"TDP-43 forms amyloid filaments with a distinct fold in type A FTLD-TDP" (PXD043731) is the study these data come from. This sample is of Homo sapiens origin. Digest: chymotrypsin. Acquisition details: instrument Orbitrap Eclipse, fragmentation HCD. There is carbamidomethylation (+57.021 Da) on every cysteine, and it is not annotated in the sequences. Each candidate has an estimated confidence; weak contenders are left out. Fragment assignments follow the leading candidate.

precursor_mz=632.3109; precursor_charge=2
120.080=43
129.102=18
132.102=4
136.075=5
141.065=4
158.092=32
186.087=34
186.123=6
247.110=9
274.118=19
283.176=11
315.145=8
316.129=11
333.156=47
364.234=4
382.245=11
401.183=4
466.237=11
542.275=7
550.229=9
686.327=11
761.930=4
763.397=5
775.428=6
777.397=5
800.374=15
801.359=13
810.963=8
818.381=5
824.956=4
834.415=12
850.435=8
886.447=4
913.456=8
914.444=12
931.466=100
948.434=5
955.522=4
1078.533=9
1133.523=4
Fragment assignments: y1 +L = 132.10 | y5 = 550.23 | y7 +KV = 777.40 | y8 +G = 834.42 | y9 +P = 931.47 | y9^2 = 466.24 | y10 +F = 1078.53 | b2 +NA = 186.09 | b3 +F = 333.16 | y9-H2O = 913.46 | y9-NH3 = 914.44 | b3-H2O = 315.15 | b3-NH3 = 316.13 | a2 = 158.09 | GK internal = 186.12 | PGK internal = 283.18 | PGKV internal = 382.25 | PGKVC internal = 542.28 | F immonium = 120.08
First choice: NAFPGKVCGSNL 0.99
Modified residues: only the fixed ones
Theoretical neutral mass: 1262.6078 Da
Bonds covered: 6 of 11
Observed mass: 1262.607 Da
Order not fixed by the main ion series: N1-A2, K6-V7, C8-N11